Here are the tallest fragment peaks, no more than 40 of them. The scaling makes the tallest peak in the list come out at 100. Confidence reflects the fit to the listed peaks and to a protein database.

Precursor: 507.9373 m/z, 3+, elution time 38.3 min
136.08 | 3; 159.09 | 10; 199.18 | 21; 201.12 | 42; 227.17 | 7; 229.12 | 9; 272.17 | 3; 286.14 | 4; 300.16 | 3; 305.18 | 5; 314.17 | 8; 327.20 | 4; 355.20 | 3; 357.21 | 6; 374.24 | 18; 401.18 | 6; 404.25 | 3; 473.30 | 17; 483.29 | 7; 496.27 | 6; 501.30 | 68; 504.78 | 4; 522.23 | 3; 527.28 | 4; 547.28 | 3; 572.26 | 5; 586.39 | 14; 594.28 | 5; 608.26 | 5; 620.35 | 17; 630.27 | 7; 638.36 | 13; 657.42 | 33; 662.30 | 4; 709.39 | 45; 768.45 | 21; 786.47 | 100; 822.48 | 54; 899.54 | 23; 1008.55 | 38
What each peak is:
y5: 501.30
y8: 822.48
y7: 709.39
a2: 201.12
y9: 1008.55
y6-H2O: 620.35
y6: 638.36
immonium W: 159.09
b2: 229.12
y5-H2O: 483.29
DVW internal: 401.18
y9-NH3^2+: 496.27
y3: 305.18
y9^2+: 504.78
ADV internal: 286.14
y4: 404.25
y7^2+: 355.20
Possible identities:
* DLADVWLAHPVGTK (very strong)
Modifications: none; Calculated mass: 1520.7987 Da; Share of listed intensity explained: 51%; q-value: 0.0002; Protein: GST N-terminal domain-containing protein (PPAR00522_LOCUS17437, A0A7S0VEM9); Order not fixed by the main ion series: D1-L2, A3-V5, G12-K14

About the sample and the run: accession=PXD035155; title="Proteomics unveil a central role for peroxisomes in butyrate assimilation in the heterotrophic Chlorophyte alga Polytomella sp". Sample: Polytomella sp. SAG 198.80. Sample conditions: strain: SAG 198.80; material: cells; medium: HAP medium with acetate (1 gC/L); time: exponential growth phase. Digestion enzyme: trypsin. Data were collected on Q Exactive HF.